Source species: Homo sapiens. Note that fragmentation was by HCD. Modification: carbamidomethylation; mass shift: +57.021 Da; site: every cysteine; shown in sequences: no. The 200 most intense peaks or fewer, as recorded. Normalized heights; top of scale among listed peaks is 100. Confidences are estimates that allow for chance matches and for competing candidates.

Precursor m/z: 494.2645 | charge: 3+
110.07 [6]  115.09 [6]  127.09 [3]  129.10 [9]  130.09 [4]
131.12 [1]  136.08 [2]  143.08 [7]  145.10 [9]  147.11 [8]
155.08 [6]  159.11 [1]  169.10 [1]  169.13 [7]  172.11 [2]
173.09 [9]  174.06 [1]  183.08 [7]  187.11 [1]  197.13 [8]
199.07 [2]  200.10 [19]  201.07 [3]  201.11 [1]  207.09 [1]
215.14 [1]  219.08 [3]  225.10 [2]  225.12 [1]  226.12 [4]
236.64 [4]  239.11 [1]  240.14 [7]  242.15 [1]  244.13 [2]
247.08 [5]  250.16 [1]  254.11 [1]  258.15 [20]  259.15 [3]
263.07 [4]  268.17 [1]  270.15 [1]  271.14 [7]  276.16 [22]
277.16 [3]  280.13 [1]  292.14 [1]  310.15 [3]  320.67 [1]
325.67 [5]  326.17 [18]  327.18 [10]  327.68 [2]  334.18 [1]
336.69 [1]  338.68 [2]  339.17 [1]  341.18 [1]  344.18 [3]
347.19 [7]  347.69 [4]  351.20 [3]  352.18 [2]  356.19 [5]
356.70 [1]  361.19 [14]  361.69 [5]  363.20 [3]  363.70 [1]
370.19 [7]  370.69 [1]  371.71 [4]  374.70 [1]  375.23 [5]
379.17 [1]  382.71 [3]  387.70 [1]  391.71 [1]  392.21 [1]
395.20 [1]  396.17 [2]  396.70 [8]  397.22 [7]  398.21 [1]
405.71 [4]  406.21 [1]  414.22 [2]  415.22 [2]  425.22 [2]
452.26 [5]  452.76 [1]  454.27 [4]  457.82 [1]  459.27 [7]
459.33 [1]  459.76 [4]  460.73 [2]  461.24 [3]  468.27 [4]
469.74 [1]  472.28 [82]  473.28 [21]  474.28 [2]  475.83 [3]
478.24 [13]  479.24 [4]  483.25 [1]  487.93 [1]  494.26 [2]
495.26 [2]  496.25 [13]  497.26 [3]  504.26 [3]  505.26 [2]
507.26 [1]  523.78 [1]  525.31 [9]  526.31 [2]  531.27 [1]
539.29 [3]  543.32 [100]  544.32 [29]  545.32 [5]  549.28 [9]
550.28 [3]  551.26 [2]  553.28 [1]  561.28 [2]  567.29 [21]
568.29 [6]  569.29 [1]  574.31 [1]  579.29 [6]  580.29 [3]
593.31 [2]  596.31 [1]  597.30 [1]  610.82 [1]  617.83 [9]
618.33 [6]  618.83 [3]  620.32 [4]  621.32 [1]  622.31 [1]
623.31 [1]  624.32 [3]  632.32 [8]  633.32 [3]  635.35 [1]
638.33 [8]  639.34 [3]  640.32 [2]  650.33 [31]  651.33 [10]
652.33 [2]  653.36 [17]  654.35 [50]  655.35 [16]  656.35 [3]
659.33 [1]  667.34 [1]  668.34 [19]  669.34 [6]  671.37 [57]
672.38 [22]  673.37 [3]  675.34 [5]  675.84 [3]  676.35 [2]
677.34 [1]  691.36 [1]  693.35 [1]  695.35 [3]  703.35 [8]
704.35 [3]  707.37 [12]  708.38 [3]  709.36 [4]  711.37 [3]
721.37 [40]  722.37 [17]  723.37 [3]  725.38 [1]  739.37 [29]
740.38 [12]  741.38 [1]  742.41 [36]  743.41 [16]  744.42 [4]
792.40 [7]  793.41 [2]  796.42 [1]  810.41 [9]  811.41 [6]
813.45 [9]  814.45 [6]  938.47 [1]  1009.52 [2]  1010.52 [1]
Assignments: 147.11 y1 +K | 276.16 y2 +E | 375.23 y3 +V | 472.28 y4 +P | 236.64 y4^2 | 543.32 y5 +A | 671.37 y6 +Q | 742.41 y7 +A | 371.71 y7^2 | 813.45 y8 +A | 173.09 b2 +AT | 310.15 b3 +H | 496.25 b5 +SV | 567.29 b6 +A | 668.34 b7 +T | 739.37 b8 +A | 370.19 b8^2 | 810.41 b9 +A | 405.71 b9^2 | 938.47 b10 +Q | 469.74 b10^2 | 1009.52 b11 +A | 129.10 y1-H2O | 130.09 y1-NH3 | 258.15 y2-H2O | 454.27 y4-H2O | 525.31 y5-H2O | 653.36 y6-H2O | 654.35 y6-NH3 | 327.18 y6-H2O^2 | 725.38 y7-NH3 | 363.20 y7-NH3^2 | 796.42 y8-NH3 | 155.08 b2-H2O | 292.14 b3-H2O | 379.17 b4-H2O | 478.24 b5-H2O | 549.28 b6-H2O | 650.33 b7-H2O | 325.67 b7-H2O^2 | 721.37 b8-H2O | 361.19 b8-H2O^2 | 792.40 b9-H2O | 396.70 b9-H2O^2 | 460.73 b10-H2O^2 | 659.33 b14-NH3^2 | 145.10 a2 | 539.29 a6 | 115.09 internal AA-CO | 143.08 internal AA | 159.11 internal SV-CO | 169.10 internal AP | 169.13 internal PV-CO | 172.11 internal AQ-CO | 187.11 internal SV | 197.13 internal PV | 200.10 internal AQ | 207.09 internal HS-H2O | 225.10 internal HS | 226.12 internal ATA-H2O | 239.11 internal TH | 244.13 internal ATA | 268.17 internal APV | 271.14 internal AAQ | 326.17 internal PVE | 395.20 internal HSVA | 425.22 internal THSV | 110.07 Imm-H | 201.11 internal AQ iso1 | 259.15 y2-H2O iso1 | 277.16 y2 iso1 | 327.68 y6-H2O^2 iso1 | 361.69 b8-H2O^2 iso1 | 363.70 y7-NH3^2 iso1 | 370.69 b8^2 iso1 | 406.21 b9^2 iso1 | 473.28 y4 iso1 | 474.28 y4 iso2 | 479.24 b5-H2O iso1 | 497.26 b5 iso1 | 526.31 y5-H2O iso1 | 544.32 y5 iso1 | 545.32 y5 iso2 | 550.28 b6-H2O iso1 | 568.29 b6 iso1 | 569.29 b6 iso2 | 651.33 b7-H2O iso1 | 652.33 b7-H2O iso2 | 655.35 y6-NH3 iso1 | 656.35 y6-NH3 iso2 | 669.34 b7 iso1 | 672.38 y6 iso1 | 722.37 b8-H2O iso1 | 723.37 b8-H2O iso2 | 740.38 b8 iso1 | 741.38 b8 iso2 | 743.41 y7 iso1 | 744.42 y7 iso2 | 793.41 b9-H2O iso1 | 811.41 b9 iso1 | 814.45 y8 iso1 | 1010.52 b11 iso1
Interpretation: ATHSVATAAQAPVEK, 0.99
Mass error: +2.4 ppm; Explained intensity: 79%; Source protein: Tectonin beta-propeller repeat-containing protein 2 (TECPR2, O15040); Organism: Homo sapiens; Neutral mass: 1479.772 Da; Stretches of unproven order: A1-T2, S4-V5